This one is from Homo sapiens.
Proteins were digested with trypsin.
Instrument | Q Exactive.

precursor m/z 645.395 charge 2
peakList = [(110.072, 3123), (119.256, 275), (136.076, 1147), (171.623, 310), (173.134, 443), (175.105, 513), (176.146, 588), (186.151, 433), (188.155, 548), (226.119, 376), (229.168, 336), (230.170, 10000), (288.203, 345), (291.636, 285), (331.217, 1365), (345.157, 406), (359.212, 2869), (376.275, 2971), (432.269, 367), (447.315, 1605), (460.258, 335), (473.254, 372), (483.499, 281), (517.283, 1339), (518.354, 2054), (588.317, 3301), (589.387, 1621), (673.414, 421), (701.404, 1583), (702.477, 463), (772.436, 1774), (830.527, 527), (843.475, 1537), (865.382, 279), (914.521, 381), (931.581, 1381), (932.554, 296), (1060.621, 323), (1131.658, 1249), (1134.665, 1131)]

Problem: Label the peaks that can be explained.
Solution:
376.275,y1 +K[+229.1629]
447.315,y2 +A
518.354,y3 +A
589.387,y4 +A
702.477,y5 +L
830.527,y7 +GA
931.581,y8 +T
359.212,b1 +[+229.1629]-E
460.258,b2 +T
517.283,b3 +G
588.317,b4 +A
701.404,b5 +L
772.436,b6 +A
843.475,b7 +A
914.521,b8 +A
331.217,a1
432.269,a2
230.170,cleaved tag

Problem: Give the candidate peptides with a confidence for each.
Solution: {"[+229.1629]-ETGALAAAK[+229.1629]": 0.99}

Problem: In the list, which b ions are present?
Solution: b1, b2, b3, b4, b5, b6, b7 and b8.

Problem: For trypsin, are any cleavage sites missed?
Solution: There are none.

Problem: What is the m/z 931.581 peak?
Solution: Peak at m/z 931.581, assigned y8: the last 8 residues (TGALAAAK), charge 1+.

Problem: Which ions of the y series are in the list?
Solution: y1, y2, y3, y4, y5, y7 and y8.